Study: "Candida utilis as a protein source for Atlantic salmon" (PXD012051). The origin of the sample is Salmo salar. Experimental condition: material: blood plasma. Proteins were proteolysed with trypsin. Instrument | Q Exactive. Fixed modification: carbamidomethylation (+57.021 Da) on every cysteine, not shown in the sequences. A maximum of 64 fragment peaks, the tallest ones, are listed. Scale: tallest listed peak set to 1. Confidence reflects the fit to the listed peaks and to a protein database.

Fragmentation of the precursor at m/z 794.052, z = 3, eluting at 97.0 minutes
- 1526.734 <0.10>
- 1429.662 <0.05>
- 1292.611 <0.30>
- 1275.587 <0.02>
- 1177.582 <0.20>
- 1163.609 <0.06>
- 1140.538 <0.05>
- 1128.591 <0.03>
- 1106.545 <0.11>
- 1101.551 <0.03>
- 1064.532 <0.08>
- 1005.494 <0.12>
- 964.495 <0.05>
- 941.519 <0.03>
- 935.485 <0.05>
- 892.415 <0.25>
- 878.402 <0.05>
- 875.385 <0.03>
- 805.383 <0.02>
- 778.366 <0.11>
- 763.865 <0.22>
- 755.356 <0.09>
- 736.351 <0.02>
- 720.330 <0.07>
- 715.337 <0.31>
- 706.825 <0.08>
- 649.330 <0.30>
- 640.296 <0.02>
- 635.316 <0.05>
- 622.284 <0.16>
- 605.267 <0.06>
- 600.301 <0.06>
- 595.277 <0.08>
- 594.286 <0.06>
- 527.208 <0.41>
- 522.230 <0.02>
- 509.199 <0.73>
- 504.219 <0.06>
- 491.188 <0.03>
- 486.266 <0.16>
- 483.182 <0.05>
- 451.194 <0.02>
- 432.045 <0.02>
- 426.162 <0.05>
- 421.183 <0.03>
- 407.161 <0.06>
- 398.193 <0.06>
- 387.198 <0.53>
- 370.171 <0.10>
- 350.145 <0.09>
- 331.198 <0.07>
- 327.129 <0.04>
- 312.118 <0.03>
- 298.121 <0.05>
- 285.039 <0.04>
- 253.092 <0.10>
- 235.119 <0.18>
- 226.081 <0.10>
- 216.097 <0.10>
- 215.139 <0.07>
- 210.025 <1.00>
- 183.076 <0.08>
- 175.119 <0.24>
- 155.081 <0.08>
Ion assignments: 175.119 (y1) | 387.198 (y3) | 486.266 (y4) | 649.330 (y5) | 778.366 (y6) | 892.415 (y7) | 1005.494 (y8) | 1106.545 (y9) | 1177.582 (y10) | 1292.611 (y11) | 1429.662 (y12) | 715.337 (y12 2+) | 1526.734 (y13) | 763.865 (y13 2+) | 183.076 (b2) | 312.118 (b3) | 426.162 (b4) | 527.208 (b5) | 640.296 (b6) | 370.171 (y3-NH3) | 875.385 (y7-NH3) | 1275.587 (y11-NH3) | 706.825 (y12-NH3 2+) | 755.356 (y13-NH3 2+) | 805.383 (y14-H2O 2+) | 509.199 (b5-H2O) | 622.284 (b6-H2O) | 736.351 (b7-NH3) | 155.081 (a2) | 215.139 (TL internal) | 216.097 (NT internal) | 235.119 (PH internal) | 253.092 (HD internal) | 350.145 (PHD internal) | 421.183 (PHDA internal) | 451.194 (TPHD internal) | 522.230 (PHDAT internal) | 635.316 (PHDATL internal)
Possible identities:
1. [Gln->pyro-Glu]-QAENTLLTPHDATLNEYVPDR | 99%
Calculated mass: 2379.1343 Da
Bonds covered: 17 of 20
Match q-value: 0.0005
From protein: C3/C5 convertase (si:ch1073-280e3.1, A0A1S3NRD5)
Taxon: Salmo salar
Residues the ladder does not order: Q1-A2, L7-T8, P19-D20